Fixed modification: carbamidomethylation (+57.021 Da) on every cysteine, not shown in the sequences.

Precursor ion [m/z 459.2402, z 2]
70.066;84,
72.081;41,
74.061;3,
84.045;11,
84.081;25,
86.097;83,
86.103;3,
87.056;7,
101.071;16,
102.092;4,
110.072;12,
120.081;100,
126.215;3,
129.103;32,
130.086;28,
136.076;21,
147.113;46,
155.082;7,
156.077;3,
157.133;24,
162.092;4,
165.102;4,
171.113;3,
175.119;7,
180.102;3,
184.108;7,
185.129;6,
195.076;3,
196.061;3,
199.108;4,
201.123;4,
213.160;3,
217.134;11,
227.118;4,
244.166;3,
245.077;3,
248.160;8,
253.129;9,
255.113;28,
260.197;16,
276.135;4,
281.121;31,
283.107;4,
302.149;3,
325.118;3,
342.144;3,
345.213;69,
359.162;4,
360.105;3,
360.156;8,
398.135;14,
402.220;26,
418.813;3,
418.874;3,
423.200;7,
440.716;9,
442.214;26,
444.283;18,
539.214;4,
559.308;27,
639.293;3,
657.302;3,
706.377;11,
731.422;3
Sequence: NPFDVPTK - almost certain
Modified residues: none | Calculated mass: 916.4654 Da | Precursor mass error: +0.5 ppm | Bond coverage: 7 of 7 | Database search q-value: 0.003 | Species: Drosophila melanogaster | Neutral mass: 916.466 Da
Peaks accounted for:
mz,ion
147.113,y1
248.160,y2
345.213,y3
444.283,y4
559.308,y5
706.377,y6
402.220,y7 2+
129.103,y1-H2O
130.086,y1-NH3
195.076,b2-NH3
342.144,b3-NH3
87.056,a1
184.108,a2
171.113,int. PT-CO
199.108,int. PT
360.156,int. PFD
70.066,immonium P
72.081,immonium V
74.061,immonium T
84.081,immonium K-NH3
120.081,immonium F

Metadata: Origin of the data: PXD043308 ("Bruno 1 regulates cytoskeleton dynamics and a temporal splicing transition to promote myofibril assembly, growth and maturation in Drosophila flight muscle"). This sample is of Drosophila melanogaster origin. Sample conditions: material: flight muscle. Enzymatic digestion was performed using trypsin. Spectra were recorded on Q Exactive HF using HCD fragmentation.